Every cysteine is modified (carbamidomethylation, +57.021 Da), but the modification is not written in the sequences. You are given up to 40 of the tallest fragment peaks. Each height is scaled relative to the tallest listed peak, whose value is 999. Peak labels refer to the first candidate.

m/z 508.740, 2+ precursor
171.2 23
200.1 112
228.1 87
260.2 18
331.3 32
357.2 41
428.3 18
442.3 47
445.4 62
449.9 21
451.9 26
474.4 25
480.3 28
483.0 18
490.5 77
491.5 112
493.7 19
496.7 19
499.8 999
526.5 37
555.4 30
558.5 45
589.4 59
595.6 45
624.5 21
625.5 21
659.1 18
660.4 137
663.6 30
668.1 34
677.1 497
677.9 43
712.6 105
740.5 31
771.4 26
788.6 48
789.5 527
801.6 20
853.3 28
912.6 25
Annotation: 474.4 is y4, 589.4 is y5, 660.4 is y6, 789.5 is y7, 451.9 is y8²⁺, 228.1 is b2, 357.2 is b3, 428.3 is b4, 771.4 is y7-H2O, 200.1 is a2, 499.8 is precursor-H2O²⁺
Best hit: NIEADTGMR[Label:13C(6)15N(4)], 99%
Modified residues: a heavy SILAC label on R9
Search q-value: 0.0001
From protein: Flotillin-like protein FloA (floA, A6QHB6)
Protein positions: 304-312
Protein's organism: Staphylococcus aureus
Order not shown by the fragments: T6-R9

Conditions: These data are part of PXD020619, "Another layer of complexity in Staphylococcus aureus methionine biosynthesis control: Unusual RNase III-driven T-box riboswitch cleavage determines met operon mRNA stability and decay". Material from Staphylococcus aureus subsp. aureus str. Newman was analysed. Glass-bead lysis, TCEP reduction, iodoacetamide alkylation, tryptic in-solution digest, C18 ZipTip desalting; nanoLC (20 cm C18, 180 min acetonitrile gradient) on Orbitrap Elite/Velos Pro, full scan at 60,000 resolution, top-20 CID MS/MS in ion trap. Digestion was done with trypsin. Fragment ions were generated by CID. Fragment tolerance: 0.5 m/z.